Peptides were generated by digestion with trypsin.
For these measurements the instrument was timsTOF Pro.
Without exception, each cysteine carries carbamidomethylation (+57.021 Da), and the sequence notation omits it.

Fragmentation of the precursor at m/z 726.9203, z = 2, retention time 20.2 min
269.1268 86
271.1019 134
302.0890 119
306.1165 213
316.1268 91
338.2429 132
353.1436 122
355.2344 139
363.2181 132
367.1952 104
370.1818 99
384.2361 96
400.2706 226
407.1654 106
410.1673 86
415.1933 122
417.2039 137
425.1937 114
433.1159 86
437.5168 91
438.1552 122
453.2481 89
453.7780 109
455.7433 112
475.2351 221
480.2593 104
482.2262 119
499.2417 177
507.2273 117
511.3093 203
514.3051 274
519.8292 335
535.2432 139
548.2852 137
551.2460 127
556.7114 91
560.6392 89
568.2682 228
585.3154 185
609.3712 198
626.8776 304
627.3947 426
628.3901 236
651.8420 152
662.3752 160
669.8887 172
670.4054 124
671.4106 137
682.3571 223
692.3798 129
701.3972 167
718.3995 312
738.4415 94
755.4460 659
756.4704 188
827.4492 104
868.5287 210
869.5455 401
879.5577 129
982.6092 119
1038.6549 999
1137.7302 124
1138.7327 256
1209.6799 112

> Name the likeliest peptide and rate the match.
NSNVGLIQLNRPK (99%)

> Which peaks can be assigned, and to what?
* 316.1268 = b3+
* 355.2344 = int. LIQ
* 384.2361 = int. LNR
* 400.2706 = y3+
* 415.1933 = b4+
* 511.3093 = y9-NH3++
* 514.3051 = y4+
* 519.8292 = y9++
* 568.2682 = b6-NH3+
* 627.3947 = y5+
* 669.8887 = y12++
* 718.3995 = prec-NH3++
* 755.4460 = y6+
* 868.5287 = y7+
* 1038.6549 = y9+
* 1137.7302 = y10+
* 1209.6799 = b11+

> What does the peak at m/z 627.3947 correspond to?
At m/z 627.3947: y5+, corresponding to the last 5 residues (LNRPK), charge 1+.